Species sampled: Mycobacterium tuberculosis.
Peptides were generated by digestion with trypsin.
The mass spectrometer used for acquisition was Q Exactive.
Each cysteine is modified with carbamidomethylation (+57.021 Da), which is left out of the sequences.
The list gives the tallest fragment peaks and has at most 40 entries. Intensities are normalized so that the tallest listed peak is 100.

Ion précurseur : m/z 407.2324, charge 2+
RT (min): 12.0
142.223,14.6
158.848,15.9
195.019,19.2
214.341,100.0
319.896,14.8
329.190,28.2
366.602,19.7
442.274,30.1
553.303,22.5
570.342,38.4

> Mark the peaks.
329.19 = y3, 442.27 = y4, 553.30 = y5-NH3, 570.34 = y5

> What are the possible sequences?
#1 DKQIGPR 0.99